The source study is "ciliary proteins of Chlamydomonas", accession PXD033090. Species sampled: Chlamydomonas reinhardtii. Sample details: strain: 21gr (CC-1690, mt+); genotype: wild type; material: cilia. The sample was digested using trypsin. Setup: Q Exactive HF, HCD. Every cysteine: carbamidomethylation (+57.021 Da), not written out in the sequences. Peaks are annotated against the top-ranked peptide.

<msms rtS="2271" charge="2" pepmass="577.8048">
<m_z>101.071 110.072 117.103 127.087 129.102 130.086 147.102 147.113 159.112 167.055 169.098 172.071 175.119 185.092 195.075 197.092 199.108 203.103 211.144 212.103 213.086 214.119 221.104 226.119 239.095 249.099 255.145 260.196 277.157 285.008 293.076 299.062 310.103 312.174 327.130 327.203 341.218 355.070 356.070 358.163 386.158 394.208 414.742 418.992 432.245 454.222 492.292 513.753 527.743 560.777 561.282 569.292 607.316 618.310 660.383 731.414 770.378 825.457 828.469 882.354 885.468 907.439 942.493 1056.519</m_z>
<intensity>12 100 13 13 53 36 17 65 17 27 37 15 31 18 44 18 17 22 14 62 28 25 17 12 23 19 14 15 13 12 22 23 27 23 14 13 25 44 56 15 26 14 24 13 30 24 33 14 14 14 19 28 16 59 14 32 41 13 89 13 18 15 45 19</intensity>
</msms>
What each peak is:
| m/z | ion |
|---|---|
| 147.113 | y_1 +K |
| 260.196 | y_2 +L |
| 660.383 | y_6 |
| 828.469 | y_8 +PA |
| 414.742 | y_8++ |
| 212.103 | b_2 +NP |
| 327.130 | b_3 +D |
| 129.102 | y_1-H2O |
| 130.086 | y_1-NH3 |
| 195.075 | b_2-NH3 |
| 310.103 | b_3-NH3 |
| 569.292 | parent-NH3++ |
Top candidate: NPDPAATEVLK, probability 0.95
Chemical formula: C50H83N13O18 | Theoretical neutral mass: 1153.5979 Da | Precursor mass error: -2.5 ppm | Intensity explained: 28% | Cleavages seen: 5 of 10 | Protein: Central pair complex 1 (CPC1, Q6J4H1) | Neutral mass: 1153.595 Da
Probably mixed in: VNGGPLGEGLDK (2+), giving b_2 214.119, y_4 432.245, y_5 561.282, y_6 618.310, y_9 885.468